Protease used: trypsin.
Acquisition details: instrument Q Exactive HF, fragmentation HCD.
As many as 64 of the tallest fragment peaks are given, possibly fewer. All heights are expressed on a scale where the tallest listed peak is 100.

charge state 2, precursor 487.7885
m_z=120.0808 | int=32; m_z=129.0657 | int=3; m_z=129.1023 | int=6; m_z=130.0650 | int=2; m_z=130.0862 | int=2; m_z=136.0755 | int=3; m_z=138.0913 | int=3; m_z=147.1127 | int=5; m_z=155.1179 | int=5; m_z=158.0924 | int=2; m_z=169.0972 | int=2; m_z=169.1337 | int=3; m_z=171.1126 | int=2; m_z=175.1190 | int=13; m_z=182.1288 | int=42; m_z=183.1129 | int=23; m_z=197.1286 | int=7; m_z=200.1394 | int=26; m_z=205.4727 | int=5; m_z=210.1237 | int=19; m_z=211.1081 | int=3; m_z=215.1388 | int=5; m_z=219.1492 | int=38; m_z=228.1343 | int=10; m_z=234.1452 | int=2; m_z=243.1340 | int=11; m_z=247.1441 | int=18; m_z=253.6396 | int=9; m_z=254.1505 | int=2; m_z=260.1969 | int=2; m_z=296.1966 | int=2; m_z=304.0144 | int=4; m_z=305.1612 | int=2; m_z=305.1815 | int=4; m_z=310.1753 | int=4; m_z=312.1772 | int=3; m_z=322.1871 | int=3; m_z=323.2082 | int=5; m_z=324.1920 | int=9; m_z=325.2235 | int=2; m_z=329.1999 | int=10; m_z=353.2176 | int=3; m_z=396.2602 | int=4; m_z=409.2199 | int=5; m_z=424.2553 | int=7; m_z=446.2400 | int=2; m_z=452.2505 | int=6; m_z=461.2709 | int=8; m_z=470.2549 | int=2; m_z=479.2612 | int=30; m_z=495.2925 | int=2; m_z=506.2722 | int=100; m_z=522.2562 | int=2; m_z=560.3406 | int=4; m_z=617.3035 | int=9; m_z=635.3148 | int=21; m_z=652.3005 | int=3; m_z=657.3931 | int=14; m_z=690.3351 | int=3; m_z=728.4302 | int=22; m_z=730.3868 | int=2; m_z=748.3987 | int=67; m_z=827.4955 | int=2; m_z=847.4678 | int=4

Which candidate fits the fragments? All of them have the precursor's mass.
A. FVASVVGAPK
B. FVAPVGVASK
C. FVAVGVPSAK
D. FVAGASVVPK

Option: B; peptide: FVAPVGVASK. How many b and y ions does each candidate match? 6 for A, 10 for B, 7 for C and 7 for D.

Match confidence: 99%
Fragment matches: {"219.1492": "a2", "120.0808": "imm. F", "728.4302": "y8", "247.1441": "b2", "657.3931": "y7", "228.1343": "internal GVA", "329.1999": "y7++", "461.2709": "y5", "424.2553": "internal PVGVA", "129.1023": "y1-H2O", "147.1127": "y1", "560.3406": "y6", "305.1815": "y3", "353.2176": "internal PVGV", "827.4955": "y9", "130.0862": "y1-NH3", "234.1452": "y2", "254.1505": "internal PVG"}